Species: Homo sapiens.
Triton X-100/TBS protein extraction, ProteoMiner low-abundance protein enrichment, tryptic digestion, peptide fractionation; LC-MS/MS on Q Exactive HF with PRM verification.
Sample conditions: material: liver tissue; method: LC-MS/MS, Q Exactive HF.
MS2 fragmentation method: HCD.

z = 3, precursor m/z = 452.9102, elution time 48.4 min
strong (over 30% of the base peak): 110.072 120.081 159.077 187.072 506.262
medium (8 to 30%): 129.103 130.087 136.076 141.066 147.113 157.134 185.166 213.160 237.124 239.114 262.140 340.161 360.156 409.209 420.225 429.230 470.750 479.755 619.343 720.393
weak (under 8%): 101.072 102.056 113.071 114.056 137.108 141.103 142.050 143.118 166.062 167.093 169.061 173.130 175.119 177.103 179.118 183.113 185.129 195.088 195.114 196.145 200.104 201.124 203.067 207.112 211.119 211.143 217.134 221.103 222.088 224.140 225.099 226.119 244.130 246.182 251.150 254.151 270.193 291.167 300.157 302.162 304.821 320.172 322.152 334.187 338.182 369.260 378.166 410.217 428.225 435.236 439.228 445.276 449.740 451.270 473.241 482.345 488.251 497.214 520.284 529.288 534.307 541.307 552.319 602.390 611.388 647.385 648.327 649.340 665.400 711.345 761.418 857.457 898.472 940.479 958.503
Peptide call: DALVTHTLPFDK
Chance of being right: 99%
Calculated mass: 1355.7085 Da
Mass error: +0.2 ppm
Intensity explained: 70%
Bond coverage: 10 of 11
Protein's organism: Homo sapiens
Measured neutral mass: 1355.709 Da
Residues whose order the peaks leave open: D1-A2
Ion assignments:
159.077 a2
506.262 y4
110.072 immonium H
120.081 immonium F
187.072 b2
129.103 y1-H2O
239.114 internal TH
147.113 y1
262.140 y2
185.166 internal LV-CO
130.087 y1-NH3
720.393 y6
429.230 y7²⁺
360.156 internal PFD
619.343 y5
420.225 y7-H2O²⁺
479.755 y8²⁺
409.209 y3
470.750 y8-H2O²⁺
213.160 internal LV
340.161 internal THT
157.134 internal AL-CO
857.457 y7
173.130 internal VT-CO
958.503 y8
322.152 internal THT-H2O
201.124 internal VT
211.119 internal TH-CO
529.288 y9²⁺
244.130 y2-H2O
338.182 internal VTH
488.251 y4-H2O
185.129 internal AL
320.172 internal VTH-H2O
221.103 internal TH-H2O
439.228 internal VTHT
183.113 internal VT-H2O
300.157 b3
169.061 b2-H2O
520.284 y9-H2O²⁺
473.241 internal LPFD
211.143 internal LP
451.270 internal LVTH